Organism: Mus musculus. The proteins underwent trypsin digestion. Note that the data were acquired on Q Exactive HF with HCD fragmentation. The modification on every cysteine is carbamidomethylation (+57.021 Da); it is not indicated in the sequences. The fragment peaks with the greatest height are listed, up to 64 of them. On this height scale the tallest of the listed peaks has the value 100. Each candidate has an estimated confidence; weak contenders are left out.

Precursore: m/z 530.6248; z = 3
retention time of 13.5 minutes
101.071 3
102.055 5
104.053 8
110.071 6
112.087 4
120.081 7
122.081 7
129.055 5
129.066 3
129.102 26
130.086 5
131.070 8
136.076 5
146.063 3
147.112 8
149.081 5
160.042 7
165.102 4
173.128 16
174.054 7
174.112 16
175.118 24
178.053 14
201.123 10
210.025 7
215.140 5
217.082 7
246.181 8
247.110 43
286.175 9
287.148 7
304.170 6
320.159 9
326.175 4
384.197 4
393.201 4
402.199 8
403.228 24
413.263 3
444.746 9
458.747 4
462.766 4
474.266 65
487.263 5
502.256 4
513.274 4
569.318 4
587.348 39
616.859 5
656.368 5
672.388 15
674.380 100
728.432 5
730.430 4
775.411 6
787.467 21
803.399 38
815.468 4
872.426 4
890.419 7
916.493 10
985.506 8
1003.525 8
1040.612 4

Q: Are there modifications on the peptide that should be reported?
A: No modifications to list.

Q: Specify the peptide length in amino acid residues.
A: Length: 14 residues.

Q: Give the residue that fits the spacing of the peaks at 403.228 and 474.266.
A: Between the peaks lies a gap of 71.038, matching alanine (A), for which the residue mass is 71.037.

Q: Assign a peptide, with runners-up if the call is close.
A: RKQSSSEISLAVER
Est. probability: 99%

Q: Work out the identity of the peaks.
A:
674.380	y6
474.266	y4
587.348	y5
803.399	b7
403.228	y3
175.118	y1
787.467	y7
173.128	int(IS-CO)
201.123	int(IS)
916.493	b8
985.506	b9-H2O
1003.525	b9
402.199	b7²⁺
217.082	int(SE)
102.055	Imm-E
656.368	y6-H2O
112.087	Imm-R-NH3
393.201	b7-H2O²⁺
458.747	b8²⁺
569.318	b5-H2O
502.256	b9²⁺
413.263	b3
101.071	Imm-Q

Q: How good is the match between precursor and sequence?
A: The calculated m/z equals 530.6250; accordingly, the error equals -0.4 ppm.

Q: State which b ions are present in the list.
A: b3, b7, b8 and b9.

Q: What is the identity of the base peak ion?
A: For m/z 674.380, the assignment is y6: the last 6 residues (SLAVER), charge 1+.

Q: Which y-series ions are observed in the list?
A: y1, y3, y4, y5, y6 and y7.